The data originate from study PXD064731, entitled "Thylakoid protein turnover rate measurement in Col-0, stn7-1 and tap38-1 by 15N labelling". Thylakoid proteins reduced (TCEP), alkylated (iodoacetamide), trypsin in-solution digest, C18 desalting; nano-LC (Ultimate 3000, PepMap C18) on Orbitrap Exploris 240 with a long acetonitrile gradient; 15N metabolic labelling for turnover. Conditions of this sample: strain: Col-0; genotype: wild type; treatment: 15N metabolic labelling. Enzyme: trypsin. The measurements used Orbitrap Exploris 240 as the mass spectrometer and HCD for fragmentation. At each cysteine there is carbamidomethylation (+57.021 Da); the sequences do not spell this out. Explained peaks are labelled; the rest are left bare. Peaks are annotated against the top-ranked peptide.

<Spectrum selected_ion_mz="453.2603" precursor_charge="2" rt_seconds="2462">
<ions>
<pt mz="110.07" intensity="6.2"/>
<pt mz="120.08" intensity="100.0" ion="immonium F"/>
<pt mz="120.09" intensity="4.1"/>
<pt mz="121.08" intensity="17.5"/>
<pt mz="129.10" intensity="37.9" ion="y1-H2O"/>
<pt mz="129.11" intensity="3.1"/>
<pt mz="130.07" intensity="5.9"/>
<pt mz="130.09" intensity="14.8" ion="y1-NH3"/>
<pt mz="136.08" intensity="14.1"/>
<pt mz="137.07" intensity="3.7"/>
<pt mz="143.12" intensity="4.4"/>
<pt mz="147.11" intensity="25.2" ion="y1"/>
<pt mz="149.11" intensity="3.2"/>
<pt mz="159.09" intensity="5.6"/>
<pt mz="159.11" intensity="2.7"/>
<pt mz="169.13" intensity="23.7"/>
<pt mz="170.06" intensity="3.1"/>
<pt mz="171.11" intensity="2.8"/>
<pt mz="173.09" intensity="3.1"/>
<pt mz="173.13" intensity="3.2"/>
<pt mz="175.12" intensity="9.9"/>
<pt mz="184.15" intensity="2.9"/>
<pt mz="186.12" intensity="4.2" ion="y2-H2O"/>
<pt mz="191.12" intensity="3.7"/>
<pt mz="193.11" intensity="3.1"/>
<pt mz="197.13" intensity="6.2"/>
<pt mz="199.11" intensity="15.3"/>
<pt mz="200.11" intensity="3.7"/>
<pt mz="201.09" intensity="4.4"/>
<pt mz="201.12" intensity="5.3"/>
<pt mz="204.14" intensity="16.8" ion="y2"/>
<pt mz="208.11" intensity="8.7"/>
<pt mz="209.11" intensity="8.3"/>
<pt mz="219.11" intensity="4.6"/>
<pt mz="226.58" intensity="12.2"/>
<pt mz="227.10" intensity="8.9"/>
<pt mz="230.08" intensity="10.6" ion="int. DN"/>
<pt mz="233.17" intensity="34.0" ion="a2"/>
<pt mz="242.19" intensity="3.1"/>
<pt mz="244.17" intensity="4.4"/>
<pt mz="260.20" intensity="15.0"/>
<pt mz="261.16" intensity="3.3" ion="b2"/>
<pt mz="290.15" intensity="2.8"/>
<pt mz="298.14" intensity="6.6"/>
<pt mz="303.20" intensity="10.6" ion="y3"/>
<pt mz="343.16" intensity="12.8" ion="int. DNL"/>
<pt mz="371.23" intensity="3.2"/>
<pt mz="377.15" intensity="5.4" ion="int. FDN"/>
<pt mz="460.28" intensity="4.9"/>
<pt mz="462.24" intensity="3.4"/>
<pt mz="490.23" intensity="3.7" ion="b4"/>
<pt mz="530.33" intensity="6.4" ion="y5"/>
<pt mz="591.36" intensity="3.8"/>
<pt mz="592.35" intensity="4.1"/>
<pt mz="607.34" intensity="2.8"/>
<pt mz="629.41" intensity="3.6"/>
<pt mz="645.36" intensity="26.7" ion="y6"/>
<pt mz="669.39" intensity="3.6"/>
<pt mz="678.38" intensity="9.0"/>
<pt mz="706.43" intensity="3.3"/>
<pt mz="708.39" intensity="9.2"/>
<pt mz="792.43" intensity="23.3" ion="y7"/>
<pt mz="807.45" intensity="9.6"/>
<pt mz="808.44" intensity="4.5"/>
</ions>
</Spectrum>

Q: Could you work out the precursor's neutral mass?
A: 904.506 Da, which is the difference m/z − 1.00728 multiplied by 2.

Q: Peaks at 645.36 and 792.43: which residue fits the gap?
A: The step is 147.07; phenylalanine (F) has residue mass 147.07 and matches it.

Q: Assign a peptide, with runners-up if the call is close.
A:
* LFDNLVGK 99%